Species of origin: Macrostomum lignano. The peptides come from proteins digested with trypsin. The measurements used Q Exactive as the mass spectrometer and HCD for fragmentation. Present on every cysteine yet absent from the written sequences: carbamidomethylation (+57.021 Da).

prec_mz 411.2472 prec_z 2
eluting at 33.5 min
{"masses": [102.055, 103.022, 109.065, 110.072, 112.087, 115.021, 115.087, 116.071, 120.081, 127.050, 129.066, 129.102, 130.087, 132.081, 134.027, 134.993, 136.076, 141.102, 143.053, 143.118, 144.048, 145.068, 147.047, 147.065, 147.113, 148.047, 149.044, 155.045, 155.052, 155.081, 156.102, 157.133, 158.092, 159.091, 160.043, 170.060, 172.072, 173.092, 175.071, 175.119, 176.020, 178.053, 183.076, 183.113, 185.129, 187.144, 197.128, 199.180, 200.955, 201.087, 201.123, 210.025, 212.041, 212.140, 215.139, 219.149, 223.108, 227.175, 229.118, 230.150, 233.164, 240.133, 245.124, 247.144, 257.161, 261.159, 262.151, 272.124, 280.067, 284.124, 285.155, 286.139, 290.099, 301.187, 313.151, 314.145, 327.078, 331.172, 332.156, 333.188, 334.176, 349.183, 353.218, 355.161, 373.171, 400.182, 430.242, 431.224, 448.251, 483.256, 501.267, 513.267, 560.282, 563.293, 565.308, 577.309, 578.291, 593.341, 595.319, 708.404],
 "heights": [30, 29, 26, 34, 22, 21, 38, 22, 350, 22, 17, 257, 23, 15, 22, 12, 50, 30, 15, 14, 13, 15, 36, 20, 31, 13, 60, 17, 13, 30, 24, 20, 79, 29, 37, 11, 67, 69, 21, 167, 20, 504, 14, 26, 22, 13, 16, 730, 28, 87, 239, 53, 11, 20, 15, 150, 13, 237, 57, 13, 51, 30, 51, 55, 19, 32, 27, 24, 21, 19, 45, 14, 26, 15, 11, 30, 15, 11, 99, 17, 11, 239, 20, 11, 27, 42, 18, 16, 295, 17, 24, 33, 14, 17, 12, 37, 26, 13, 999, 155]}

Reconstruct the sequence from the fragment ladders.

The precursor ion at m/z 411.2472 carries charge 2+, so its neutral mass is 820.480 Da.

y series from the C-terminal end, starting value H2O + H+ (19.018):
y1 175.119: +156.101 = R
y2 262.151: +87.032 = S
y3 349.183: +87.032 = S
y4 448.251: +99.068 = V
y5 595.319: +147.068 = F
y6 708.404: +113.085 = L/I
Gap from the last y ion to MH+: 113.08 = L/I

The peptide assignment is LLFVSSR, for which the calculated mass is 820.481 Da. The masses do not tell L from I, so that choice is not read from the ladders.

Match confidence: almost certain
Labelled peaks:
112.087: immonium R-NH3
120.081: immonium F
158.092: y1-NH3
175.071: int. SS
175.119: y1
199.180: a2
219.149: int. FV-CO
227.175: b2
233.164: int. LF-CO
245.124: y2-NH3
247.144: int. FV
261.159: int. LF
262.151: y2
331.172: y3-H2O
332.156: y3-NH3
334.176: int. FVS
349.183: y3
430.242: y4-H2O
431.224: y4-NH3
448.251: y4
577.309: y5-H2O
578.291: y5-NH3
595.319: y5
708.404: y6